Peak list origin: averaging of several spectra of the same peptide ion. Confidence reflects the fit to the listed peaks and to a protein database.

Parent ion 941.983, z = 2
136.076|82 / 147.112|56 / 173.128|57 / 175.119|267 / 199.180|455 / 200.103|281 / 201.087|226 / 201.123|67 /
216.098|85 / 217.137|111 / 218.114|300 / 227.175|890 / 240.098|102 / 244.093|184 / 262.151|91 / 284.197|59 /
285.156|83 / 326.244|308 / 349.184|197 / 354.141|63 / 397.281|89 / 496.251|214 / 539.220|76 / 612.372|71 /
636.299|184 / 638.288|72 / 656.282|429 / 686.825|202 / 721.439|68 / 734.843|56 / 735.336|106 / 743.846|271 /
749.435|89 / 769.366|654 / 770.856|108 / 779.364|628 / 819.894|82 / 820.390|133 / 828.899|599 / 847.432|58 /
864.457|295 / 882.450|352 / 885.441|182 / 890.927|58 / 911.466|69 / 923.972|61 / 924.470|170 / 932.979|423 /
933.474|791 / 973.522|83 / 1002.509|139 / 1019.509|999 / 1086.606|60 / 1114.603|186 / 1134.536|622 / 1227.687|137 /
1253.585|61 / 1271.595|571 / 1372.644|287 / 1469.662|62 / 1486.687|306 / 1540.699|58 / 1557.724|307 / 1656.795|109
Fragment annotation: y8 1019.51, b2 227.18, p-NH3^2 933.47, y6 769.37, y13^2 779.36, y9 1134.54, y14^2 828.90, y10 1271.60, a2 199.18, y5 656.28, p-H2O^2 932.98, y7 882.45, b3 326.24, y13 1557.72, y12 1486.69, b8 864.46, y11 1372.64, y12^2 743.85, y1 175.12, y4 496.25, y11^2 686.83, y3 349.18, b10 1114.60, y10^2 636.30, y15^2 885.44, b11 1227.69, y14-NH3^2 820.39, y14 1656.80, y13-NH3^2 770.86, y12-NH3^2 735.34, y2 262.15, b4 397.28, b7 749.44, internal NT 216.10, internal VAN 285.16, y14-H2O^2 819.89, b6 612.37, a7 721.44, internal THD 354.14, y12-NH3 1469.66, y10-H2O 1253.59, a10 1086.61, internal LVA 284.20, y13-NH3 1540.70, b8-NH3 847.43, y12-H2O^2 734.84
Possible identities: {"LLVANTHDHILC[Carbamidomethyl]FSSR": 0.99}
Modified residues: carbamidomethylation on C12; Elemental formula: C82H131N25O24S; Calculated monoisotopic mass: 1881.9520 Da; Explained intensity: 85%; Backbone bonds with an ion: 15 of 15

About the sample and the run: The material is from Escherichia coli. Method used for fragmentation: HCD.